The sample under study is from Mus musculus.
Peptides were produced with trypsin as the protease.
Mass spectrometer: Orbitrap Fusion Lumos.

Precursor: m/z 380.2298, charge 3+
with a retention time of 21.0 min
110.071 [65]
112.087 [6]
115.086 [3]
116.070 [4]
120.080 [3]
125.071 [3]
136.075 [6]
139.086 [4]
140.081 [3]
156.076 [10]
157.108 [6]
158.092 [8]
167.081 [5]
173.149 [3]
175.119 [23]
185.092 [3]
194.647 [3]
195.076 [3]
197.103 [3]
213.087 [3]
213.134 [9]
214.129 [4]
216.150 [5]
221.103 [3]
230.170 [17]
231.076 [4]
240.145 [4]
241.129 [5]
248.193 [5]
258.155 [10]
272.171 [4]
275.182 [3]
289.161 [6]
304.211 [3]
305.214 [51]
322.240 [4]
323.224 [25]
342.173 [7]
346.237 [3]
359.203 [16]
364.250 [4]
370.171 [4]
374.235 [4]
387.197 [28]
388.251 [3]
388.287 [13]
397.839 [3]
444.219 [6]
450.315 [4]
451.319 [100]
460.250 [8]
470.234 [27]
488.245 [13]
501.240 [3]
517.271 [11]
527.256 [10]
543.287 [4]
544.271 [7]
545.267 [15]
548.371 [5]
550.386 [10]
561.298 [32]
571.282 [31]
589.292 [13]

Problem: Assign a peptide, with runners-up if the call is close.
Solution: RTETTVK(tmtpro)
Match confidence: very high

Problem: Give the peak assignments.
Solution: immonium R-NH3 at 112.087 | b2-H2O at 240.145 | b2-NH3 at 241.129 | b2 at 258.155 | intact tag at 305.214 | a3 at 359.203 | b3-NH3 at 370.171 | b3 at 387.197 | y1 at 451.319 | a4 at 460.250 | b4-H2O at 470.234 | b4 at 488.245 | y2 at 550.386 | a5 at 561.298 | b5-H2O at 571.282 | b5 at 589.292

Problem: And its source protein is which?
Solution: Catenin delta-1 (Ctnnd1, P30999), residues 136 to 142 (other genes whose proteins hold it: 1).

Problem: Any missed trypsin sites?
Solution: 1 missed: after R1.

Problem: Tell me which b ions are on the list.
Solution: b2, b3, b4 and b5.